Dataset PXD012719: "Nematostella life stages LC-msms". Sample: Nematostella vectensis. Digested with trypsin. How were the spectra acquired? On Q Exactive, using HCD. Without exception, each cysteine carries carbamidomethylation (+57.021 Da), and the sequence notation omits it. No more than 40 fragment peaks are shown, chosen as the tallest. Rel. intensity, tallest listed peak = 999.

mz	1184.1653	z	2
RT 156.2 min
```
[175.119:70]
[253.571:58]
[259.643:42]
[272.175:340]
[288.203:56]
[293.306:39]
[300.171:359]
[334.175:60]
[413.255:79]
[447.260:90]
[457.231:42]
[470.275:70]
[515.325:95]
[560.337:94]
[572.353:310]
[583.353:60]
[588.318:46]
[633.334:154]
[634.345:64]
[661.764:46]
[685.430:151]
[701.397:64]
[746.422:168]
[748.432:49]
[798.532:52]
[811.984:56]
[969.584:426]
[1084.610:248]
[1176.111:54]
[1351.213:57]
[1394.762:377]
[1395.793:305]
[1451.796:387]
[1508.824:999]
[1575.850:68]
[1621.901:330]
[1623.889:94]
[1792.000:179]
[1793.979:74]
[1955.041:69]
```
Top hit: WILYGLLGGPNVDGNLLGQVLR
Posterior probability: 99%
Modifications: none
Elemental formula: C110H175N29O29
Mass error: +2.1 ppm
Intensity explained: 78%
Bond coverage: 16 of 21
Species: Nematostella vectensis
Observed mass: 2366.316 Da
Order not fixed by the main ion series: W1-I2, P10-V12, G14-N15, Q19-V20
Peak assignments:
1508.824: y(15)
969.584: y(9)
1451.796: y(14)
1394.762: y(13)
300.171: b(2)
272.175: a(2)
1621.901: y(16)
572.353: y(5)
1084.610: y(10)
1792.000: y(18)
746.422: b(6)
633.334: b(5)
685.430: y(6)
515.325: y(4)
447.260: int ILYG
413.255: b(3)
175.119: y(1)
1955.041: y(19)
334.175: int LYG
288.203: y(2)
798.532: y(7)